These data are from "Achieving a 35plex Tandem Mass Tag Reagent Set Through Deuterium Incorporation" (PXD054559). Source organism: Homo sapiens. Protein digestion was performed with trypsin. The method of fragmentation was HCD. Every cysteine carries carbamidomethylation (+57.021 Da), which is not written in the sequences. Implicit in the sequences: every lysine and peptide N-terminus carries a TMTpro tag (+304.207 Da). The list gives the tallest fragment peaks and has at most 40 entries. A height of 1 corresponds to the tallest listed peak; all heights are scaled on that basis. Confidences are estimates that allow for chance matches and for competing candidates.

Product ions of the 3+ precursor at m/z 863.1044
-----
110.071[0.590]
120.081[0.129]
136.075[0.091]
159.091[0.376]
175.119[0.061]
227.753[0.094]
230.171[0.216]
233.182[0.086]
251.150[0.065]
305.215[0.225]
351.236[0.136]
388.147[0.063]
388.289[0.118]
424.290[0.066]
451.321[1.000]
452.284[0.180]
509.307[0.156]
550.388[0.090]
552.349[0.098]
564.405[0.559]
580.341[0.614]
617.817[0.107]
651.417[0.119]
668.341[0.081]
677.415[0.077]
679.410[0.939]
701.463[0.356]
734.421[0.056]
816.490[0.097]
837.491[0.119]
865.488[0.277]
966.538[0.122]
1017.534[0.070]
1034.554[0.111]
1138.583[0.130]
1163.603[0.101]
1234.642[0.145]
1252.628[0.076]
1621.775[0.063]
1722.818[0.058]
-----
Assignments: 451.321 (y1+), 679.410 (b4+), 580.341 (b3+), 110.071 (Imm-H), 564.405 (y2+), 159.091 (Imm-W), 701.463 (y3+), 865.488 (b5+), 305.215 (whole tag), 452.284 (b1+), 509.307 (b2+), 1234.642 (y7+), 351.236 (y3++), 1138.583 (b8+), 120.081 (Imm-F), 966.538 (b6+), 837.491 (a5+), 651.417 (a4+), 1034.554 (y5+), 617.817 (y7++), 1163.603 (y6+), 552.349 (a3+), 816.490 (y4+), 668.341 (y8++), 1252.628 (b9+), 1017.534 (y5-NH3+), 424.290 (a1+), 251.150 (HL internal), 1621.775 (y11+), 388.147 (TGDN internal), 1722.818 (y12+)
Rank 1: FGAVWTGDNTAEW(diox)DHLK
ID confidence: 0.90
Mods: dioxidation on W13
Chemical formula: C105[13C]14H173N25[15N]4O35
Calculated mass: 2586.3000 Da
Matched intensity: 89%
Bond coverage: 15 of 16
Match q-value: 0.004
Protein's organism: Homo sapiens
Precursor neutral mass: 2586.291 Da